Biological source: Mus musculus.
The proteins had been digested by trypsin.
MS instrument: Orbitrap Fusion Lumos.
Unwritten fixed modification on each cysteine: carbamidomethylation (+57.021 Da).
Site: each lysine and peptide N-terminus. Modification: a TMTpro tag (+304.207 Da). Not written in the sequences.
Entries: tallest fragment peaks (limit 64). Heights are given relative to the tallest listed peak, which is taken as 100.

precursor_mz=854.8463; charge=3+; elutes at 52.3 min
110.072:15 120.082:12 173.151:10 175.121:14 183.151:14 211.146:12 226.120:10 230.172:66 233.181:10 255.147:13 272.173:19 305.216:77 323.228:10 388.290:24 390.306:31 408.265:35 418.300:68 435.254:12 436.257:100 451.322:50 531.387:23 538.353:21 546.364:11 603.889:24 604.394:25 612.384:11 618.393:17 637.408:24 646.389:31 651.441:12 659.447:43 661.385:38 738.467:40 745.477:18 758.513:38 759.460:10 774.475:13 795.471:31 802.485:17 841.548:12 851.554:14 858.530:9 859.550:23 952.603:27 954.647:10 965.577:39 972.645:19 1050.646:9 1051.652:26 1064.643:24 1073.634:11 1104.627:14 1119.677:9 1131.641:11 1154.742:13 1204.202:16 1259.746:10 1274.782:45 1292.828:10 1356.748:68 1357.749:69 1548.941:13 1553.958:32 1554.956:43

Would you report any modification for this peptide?
None.

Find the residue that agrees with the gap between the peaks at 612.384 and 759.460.
gap=147.076; residue=phenylalanine (F); residue mass=147.068

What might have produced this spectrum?
* IQDLKPQCIVFLNIPR | 0.99

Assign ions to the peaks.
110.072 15 n/a
120.082 12 imm. F
173.151 10 n/a
175.121 14 y1
183.151 14 n/a
211.146 12 n/a
226.120 10 n/a
230.172 66 n/a
233.181 10 n/a
255.147 13 y2-NH3
272.173 19 y2
305.216 77 tag ion
323.228 10 n/a
388.290 24 n/a
390.306 31 a1
408.265 35 n/a
418.300 68 b1
435.254 12 n/a
436.257 100 n/a
451.322 50 n/a
531.387 23 n/a
538.353 21 n/a
546.364 11 b2
603.889 24 b5++
604.394 25 b5++ iso1
612.384 11 y5
618.393 17 n/a
637.408 24 n/a
646.389 31 n/a
651.441 12 n/a
659.447 43 n/a
661.385 38 b3
738.467 40 n/a
745.477 18 n/a
758.513 38 n/a
759.460 10 y6
774.475 13 b4
795.471 31 n/a
802.485 17 n/a
841.548 12 n/a
851.554 14 n/a
858.530 9 y7
859.550 23 n/a
952.603 27 n/a
954.647 10 n/a
965.577 39 n/a
972.645 19 n/a
1050.646 9 n/a
1051.652 26 n/a
1064.643 24 n/a
1073.634 11 n/a
1104.627 14 n/a
1119.677 9 n/a
1131.641 11 y9
1154.742 13 n/a
1204.202 16 n/a
1259.746 10 n/a
1274.782 45 n/a
1292.828 10 n/a
1356.748 68 y11
1357.749 69 y11 iso1
1548.941 13 n/a
1553.958 32 n/a
1554.956 43 n/a
Looks chimeric with: MPLVGLGTWK/2 at m/z 855.52, with y1 451.322, y2 637.408, y4 795.471, b5 802.485, y6 965.577, y7 1064.643, b8 1073.634, y9 1274.782